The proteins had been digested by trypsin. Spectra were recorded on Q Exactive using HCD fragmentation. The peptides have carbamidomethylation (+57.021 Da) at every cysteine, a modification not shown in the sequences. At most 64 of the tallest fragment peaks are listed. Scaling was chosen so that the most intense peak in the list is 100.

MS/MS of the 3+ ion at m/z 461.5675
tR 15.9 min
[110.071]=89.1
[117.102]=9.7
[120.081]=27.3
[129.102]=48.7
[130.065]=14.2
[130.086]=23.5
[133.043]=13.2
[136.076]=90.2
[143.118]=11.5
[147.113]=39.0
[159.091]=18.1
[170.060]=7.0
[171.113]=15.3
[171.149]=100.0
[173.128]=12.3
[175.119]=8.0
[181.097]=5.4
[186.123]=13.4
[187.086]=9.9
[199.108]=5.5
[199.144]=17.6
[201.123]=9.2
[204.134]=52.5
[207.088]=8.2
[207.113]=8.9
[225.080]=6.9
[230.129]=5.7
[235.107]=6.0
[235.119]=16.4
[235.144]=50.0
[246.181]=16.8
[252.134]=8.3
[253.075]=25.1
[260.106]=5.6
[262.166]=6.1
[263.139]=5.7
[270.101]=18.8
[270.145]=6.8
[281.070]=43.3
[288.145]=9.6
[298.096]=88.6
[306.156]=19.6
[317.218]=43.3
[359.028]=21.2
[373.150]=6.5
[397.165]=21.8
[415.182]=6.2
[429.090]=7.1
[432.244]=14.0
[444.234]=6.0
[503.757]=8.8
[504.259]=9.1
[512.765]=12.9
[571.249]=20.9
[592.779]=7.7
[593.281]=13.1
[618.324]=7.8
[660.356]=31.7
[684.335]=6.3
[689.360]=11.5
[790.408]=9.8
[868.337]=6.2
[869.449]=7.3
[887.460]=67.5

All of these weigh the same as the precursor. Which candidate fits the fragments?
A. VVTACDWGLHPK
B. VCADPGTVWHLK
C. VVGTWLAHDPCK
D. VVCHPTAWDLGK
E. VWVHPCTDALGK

D, i.e. VVCHPTAWDLGK. Matches (b and y ions) = 3 for A, 2 for B, 3 for C, 13 for D and 3 for E.

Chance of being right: 99%
Fragment ions: 110.07 = imm H, 129.10 = y1-H2O, 130.09 = y1-NH3, 133.04 = imm C(cam), 143.12 = int. LG-CO, 147.11 = y1, 159.09 = imm W, 171.11 = int. LG, 171.15 = a2, 181.10 = int. PT-H2O, 186.12 = y2-H2O, 199.11 = int. PT, 199.14 = b2, 204.13 = y2, 235.12 = int. HP, 252.13 = int. PTA-H2O, 260.11 = int. VC, 270.10 = int. CH-CO, 270.15 = int. PTA, 288.15 = b5-H2O²⁺, 298.10 = int. CH, 317.22 = y3, 373.15 = int. AWD, 397.17 = int. VCH, 432.24 = y4, 444.23 = y8²⁺, 503.76 = y9-H2O²⁺, 504.26 = y9-H2O²⁺ iso1, 512.77 = y9²⁺, 571.25 = int. PTAWD, 592.78 = y10²⁺, 593.28 = b5, 618.32 = y5, 684.34 = int. PTAWDL, 689.36 = y6, 790.41 = y7, 869.45 = y8-H2O, 887.46 = y8